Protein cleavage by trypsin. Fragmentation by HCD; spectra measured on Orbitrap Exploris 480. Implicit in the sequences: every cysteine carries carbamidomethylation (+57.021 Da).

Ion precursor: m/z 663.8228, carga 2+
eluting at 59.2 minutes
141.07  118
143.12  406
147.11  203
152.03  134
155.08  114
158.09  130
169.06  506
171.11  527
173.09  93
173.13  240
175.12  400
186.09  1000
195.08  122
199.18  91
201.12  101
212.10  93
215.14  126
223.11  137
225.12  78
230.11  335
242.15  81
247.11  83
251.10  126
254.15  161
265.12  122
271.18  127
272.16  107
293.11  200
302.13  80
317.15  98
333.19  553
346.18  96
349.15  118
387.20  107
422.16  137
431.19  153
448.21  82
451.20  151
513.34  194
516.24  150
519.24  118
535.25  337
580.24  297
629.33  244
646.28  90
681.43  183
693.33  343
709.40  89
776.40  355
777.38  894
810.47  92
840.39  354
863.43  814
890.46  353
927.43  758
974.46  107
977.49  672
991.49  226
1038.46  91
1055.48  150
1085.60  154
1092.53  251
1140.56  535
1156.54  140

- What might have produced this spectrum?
  VATQSFLEM[Oxidation]ER, 99%

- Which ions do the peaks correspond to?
  863.43 y7-CH4SO
927.43 y7
171.11 b2
143.12 a2
175.12 y1
776.40 y6-CH4SO
840.39 y6
693.33 y5
580.24 y4
1092.53 y9-CH4SO
629.33 y5-CH4SO
991.49 y8-CH4SO
254.15 b3-H2O
451.20 y3
516.24 y4-CH4SO
1055.48 y8
1156.54 y9
158.09 y1-NH3
519.24 y8-H2O++
272.16 b3
387.20 y3-CH4SO
317.15 TQS internal
1038.46 y8-NH3